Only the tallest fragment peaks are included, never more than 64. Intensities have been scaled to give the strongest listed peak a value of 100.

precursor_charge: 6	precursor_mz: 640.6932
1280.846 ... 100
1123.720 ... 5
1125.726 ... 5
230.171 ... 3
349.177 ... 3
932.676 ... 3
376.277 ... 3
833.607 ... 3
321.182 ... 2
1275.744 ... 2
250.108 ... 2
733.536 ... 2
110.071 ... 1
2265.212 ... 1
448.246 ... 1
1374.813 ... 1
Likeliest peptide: [+229.1629]-NMSVIAHVDHGK[+229.1629]STLTDSLVC[+57.0215]K[+229.1629]AGIIASAR
Estimated probability: 0.60
Runners-up: none in contention
Ions assigned:
1280.846 ... 100 ?
1123.720 ... 5 ?
1125.726 ... 5 ?
230.171 ... 3 intact tag
349.177 ... 3 ?
932.676 ... 3 ?
376.277 ... 3 ?
833.607 ... 3 ?
321.182 ... 2 ?
1275.744 ... 2 y10
250.108 ... 2 ?
733.536 ... 2 ?
110.071 ... 1 Imm-H
2265.212 ... 1 b17
448.246 ... 1 ?
1374.813 ... 1 y11

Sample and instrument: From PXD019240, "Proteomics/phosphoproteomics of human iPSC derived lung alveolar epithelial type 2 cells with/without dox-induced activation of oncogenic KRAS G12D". In terms of species, the sample is from Homo sapiens. Conditions of this sample: strain: iPSC line with NKX2-1 GFP and SFTPC tdTomato reporters; material: iPSC-derived alveolar epithelial type 2 cells; genotype: doxycycline-inducible KRAS G12D in AAVS1; extract: whole proteome; tmt mix: doxycycline vs vehicle. Protease for the digest: trypsin. Source instrument: Q Exactive HF-X. Charge deconvolution was applied to those fragments whose charge was readable.